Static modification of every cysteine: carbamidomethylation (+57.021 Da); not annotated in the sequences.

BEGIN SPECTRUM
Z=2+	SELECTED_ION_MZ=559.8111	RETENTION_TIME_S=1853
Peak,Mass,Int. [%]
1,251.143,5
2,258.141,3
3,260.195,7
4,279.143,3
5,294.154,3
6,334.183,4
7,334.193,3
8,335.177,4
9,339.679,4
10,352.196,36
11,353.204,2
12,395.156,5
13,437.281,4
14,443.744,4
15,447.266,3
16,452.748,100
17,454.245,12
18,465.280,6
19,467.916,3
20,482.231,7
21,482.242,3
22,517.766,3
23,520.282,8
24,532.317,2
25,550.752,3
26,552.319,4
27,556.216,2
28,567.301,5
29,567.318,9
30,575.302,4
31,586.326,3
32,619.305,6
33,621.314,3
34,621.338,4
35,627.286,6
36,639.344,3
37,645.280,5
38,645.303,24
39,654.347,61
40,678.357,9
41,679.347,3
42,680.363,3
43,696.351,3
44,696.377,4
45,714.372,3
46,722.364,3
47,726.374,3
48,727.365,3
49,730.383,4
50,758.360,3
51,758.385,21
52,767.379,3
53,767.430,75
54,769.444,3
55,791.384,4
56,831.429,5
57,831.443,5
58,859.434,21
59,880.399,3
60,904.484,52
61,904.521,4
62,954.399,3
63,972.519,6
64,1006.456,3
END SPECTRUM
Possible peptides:
#1 TIHLSSGYIK, 0.99
Mods: none | Chemical formula: C51H83N13O15 | Calculated mass: 1117.6132 Da | Error: -4.9 ppm | Explained intensity: 67% | Bond coverage: 8 of 9 | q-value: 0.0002 | From protein: Ribonuclease FAU-1 (NEF87_004668, A0ABY6HXX9) | Residues: 398-407 | Protein's organism: Candidatus Lokiarchaeum | Residues the ladder does not order: T1-I2
Interpreted peaks: 452.748 -> y8++ | 767.430 -> y7 | 654.347 -> y6 | 904.484 -> y8 | 352.196 -> b3 | 859.434 -> b8 | 567.318 -> y5 | 678.357 -> b7-H2O | 260.195 -> y2 | 972.519 -> b9 | 465.280 -> b4 | 395.156 -> internal SSGY | 334.183 -> b3-H2O | 621.338 -> b6-H2O | 552.319 -> b5 | 339.679 -> b7-H2O++ | 443.744 -> y8-H2O++ | 696.377 -> b7 | 447.266 -> b4-H2O | 639.344 -> b6

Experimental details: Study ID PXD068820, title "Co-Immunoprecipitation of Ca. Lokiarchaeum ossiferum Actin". Sample from Candidatus Lokiarchaeum ossiferum. Sample conditions: material: formaldehyde-crosslinked cell lysate; treatment: anti-Lokiactin antibody pull-down; extract: immunoprecipitation, on-bead digest. The enzyme used for digestion was trypsin. Instrument: timsTOF HT.